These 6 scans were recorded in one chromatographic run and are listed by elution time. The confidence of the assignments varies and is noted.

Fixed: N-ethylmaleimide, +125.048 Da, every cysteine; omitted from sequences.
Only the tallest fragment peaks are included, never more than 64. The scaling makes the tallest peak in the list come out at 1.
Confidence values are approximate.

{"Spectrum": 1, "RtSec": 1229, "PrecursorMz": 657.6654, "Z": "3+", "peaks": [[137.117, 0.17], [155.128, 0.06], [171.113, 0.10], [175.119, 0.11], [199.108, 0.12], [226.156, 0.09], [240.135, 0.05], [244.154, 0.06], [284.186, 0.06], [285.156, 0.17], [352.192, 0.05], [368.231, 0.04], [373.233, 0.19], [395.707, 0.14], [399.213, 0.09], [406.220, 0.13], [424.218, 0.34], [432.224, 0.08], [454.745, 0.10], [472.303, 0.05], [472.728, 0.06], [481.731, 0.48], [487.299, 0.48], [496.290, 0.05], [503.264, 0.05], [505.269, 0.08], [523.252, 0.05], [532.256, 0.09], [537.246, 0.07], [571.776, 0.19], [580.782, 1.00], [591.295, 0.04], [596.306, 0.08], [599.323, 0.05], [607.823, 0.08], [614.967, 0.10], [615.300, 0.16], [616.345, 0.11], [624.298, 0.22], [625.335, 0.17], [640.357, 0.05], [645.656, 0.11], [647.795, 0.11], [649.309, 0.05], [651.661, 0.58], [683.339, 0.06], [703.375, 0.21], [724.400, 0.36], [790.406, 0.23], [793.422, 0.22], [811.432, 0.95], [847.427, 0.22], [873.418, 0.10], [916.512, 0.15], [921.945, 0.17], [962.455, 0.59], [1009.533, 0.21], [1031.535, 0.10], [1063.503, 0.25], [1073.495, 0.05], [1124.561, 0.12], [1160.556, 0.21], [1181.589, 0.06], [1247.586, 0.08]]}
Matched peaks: none
Peptide: not identified
Precursor neutral mass: 1969.974 Da

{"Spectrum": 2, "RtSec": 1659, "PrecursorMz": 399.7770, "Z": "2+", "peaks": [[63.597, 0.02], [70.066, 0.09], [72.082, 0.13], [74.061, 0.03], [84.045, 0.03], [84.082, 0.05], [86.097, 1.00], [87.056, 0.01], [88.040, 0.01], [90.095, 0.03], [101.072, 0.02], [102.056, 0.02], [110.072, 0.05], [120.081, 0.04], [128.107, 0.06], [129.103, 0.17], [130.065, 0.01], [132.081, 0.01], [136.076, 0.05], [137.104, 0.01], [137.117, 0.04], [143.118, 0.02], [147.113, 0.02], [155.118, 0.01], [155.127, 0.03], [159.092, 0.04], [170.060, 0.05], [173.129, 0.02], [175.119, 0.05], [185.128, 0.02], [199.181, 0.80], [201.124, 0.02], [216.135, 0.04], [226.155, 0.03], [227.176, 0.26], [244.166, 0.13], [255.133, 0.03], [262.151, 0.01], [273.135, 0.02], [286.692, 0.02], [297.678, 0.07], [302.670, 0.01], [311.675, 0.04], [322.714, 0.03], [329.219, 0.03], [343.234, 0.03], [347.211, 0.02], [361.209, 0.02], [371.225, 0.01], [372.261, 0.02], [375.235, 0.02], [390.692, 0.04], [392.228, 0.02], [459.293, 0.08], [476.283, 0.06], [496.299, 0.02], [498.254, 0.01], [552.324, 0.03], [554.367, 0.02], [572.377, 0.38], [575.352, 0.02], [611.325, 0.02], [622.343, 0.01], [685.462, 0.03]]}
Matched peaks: 147.113 -> y1 +K; 244.166 -> y2 +P; 372.261 -> y3 +K; 459.293 -> y4 +S; 572.377 -> y5 +L; 286.692 -> y5++; 685.462 -> y6 +I; 343.234 -> y6++; 227.176 -> b2 +LI; 129.103 -> y1-H2O; 226.155 -> y2-H2O; 554.367 -> y5-H2O; 199.181 -> a2; 173.129 -> int LS-CO; 201.124 -> int LS; 216.135 -> int SK; 329.219 -> int LSK; 70.066 -> P immonium; 84.082 -> K-NH3 immonium; 86.097 -> L/I immonium
Peptide: LILSKPK, probability 95%
Chemical formula: C38H71N9O9
Error: +2.5 ppm
Precursor neutral mass: 797.539 Da

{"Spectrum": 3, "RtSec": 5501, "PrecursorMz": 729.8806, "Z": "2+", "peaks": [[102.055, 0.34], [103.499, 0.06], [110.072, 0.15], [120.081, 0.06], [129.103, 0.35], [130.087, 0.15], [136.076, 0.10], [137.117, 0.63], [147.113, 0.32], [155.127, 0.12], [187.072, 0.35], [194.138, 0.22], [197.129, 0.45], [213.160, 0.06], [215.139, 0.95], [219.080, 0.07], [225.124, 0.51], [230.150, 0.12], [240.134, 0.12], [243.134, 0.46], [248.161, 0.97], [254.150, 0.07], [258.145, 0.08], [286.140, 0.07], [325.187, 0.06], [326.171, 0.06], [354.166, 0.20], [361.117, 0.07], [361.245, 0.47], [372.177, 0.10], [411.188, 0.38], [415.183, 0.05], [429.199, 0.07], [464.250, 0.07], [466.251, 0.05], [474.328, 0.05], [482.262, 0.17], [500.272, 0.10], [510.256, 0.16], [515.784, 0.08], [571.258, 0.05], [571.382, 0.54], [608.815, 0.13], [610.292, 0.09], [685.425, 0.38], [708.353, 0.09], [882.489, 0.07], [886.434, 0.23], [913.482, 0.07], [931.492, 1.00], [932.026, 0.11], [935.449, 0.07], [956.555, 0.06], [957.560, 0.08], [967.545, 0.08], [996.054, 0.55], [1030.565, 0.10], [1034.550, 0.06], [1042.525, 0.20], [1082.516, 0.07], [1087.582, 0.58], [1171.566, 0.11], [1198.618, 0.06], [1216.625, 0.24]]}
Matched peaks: none
Peptide: no reliable match
Precursor neutral mass: 1457.747 Da

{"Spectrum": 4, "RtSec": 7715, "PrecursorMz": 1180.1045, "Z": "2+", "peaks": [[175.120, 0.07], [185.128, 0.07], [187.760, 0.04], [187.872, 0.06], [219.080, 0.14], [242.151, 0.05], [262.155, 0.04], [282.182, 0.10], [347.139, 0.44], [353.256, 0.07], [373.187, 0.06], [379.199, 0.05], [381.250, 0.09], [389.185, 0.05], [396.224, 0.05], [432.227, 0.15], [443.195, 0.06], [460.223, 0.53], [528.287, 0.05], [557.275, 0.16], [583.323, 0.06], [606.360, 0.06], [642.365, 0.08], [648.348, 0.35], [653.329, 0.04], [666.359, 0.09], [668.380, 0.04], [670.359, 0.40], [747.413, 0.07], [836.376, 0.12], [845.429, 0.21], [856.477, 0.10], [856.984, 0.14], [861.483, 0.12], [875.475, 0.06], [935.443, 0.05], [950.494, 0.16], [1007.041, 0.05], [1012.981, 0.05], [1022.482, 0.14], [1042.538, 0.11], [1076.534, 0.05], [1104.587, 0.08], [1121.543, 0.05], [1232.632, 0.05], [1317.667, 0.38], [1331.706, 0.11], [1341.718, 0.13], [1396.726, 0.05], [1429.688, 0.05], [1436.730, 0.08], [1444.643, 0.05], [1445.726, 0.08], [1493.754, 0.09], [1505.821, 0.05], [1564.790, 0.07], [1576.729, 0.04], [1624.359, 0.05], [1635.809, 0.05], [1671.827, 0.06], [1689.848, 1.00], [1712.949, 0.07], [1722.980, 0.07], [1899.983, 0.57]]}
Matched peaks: 836.376 -> y10; 935.443 -> y11 +V; 1022.482 -> y12 +S; 1121.543 -> y13 +V; 1317.667 -> y15 +PV; 1445.726 -> y16 +Q; 1689.848 -> y18 +PF; 845.429 -> y18++; 1899.983 -> y20 +PI; 950.494 -> y20++; 1007.041 -> y21++ +L; 219.080 -> b2 +AM(ox); 347.139 -> b3 +Q; 460.223 -> b4 +L; 557.275 -> b5 +P; 670.359 -> b6 +I; 1042.538 -> b9 +PFQ; 1671.827 -> y18-H2O; 396.224 -> b4-CH4SO; 443.195 -> b4-NH3; 606.360 -> b6-CH4SO; 653.329 -> b6-NH3; 1505.821 -> b14-H2O; 432.227 -> a4; 642.365 -> a6; 242.151 -> int QL; 373.187 -> int PFQ; 389.185 -> int M(ox)QL; 583.323 -> int PIPFQ; 668.380 -> int PFQPVV
Peptide: AM(ox)QLPIPFQPVVSVSGGSASGGEK, probability 90%
Chemical formula: C103H167N27O34S
Error: +2.3 ppm
Source protein: LD12115p (Dmel\CG7289, Q9VQ60)
Species: Drosophila melanogaster
Precursor neutral mass: 2358.194 Da

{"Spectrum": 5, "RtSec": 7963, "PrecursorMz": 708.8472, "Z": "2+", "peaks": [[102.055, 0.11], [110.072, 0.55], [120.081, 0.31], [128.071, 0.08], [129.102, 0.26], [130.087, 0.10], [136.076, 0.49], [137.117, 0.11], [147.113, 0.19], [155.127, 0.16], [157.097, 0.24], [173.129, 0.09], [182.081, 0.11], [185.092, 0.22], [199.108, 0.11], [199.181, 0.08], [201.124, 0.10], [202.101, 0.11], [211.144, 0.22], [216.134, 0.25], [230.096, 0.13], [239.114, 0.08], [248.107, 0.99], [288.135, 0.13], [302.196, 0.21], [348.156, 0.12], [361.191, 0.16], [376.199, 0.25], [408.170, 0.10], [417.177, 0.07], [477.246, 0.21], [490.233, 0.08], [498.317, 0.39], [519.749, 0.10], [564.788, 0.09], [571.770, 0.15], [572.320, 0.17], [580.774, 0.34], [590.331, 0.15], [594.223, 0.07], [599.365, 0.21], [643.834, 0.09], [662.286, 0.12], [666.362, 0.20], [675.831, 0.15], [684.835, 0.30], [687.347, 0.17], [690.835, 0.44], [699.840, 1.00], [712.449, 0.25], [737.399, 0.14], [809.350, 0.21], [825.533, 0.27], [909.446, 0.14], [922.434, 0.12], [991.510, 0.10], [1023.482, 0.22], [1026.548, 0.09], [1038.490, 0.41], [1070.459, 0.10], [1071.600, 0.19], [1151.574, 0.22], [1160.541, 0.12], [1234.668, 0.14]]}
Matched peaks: none
Peptide: no reliable match
Precursor neutral mass: 1415.680 Da

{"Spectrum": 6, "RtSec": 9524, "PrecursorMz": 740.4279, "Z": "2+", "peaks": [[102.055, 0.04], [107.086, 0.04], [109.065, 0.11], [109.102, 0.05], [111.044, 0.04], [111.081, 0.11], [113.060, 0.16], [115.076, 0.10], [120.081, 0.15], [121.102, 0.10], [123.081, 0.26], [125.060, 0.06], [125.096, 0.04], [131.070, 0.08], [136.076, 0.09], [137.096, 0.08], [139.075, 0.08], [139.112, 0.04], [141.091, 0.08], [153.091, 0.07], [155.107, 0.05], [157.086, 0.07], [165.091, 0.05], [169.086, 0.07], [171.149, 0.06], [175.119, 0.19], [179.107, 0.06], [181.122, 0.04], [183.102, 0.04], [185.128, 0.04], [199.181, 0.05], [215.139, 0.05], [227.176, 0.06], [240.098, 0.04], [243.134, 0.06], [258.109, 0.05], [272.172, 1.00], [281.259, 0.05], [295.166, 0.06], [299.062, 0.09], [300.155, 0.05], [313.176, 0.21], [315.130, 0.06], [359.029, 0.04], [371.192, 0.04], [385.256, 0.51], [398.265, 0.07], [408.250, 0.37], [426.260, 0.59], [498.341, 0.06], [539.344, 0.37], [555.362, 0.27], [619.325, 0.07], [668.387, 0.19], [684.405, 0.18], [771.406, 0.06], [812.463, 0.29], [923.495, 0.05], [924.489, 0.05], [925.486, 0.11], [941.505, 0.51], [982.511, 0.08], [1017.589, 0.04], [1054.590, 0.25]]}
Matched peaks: none
Peptide: unknown
Precursor neutral mass: 1478.841 Da

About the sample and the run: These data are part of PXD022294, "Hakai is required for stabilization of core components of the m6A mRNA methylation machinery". Organism of origin: Drosophila melanogaster. The study asks how the E3 ubiquitin ligase Hakai contributes to the m6A mRNA methyltransferase complex in Drosophila S2R+ cells. Proteome analyses compared Hakai-depleted cells with lacZ dsRNA control cells using SILAC forward and reverse label swaps, and label-free proteomes were acquired for control knockdowns. Sample details: strain: S2R+; material: cells; silac mix: Hakai knockdown (heavy) vs lacZ control knockdown (light), forward. Protease used: trypsin. Note that the data were acquired on Q Exactive Plus with HCD fragmentation.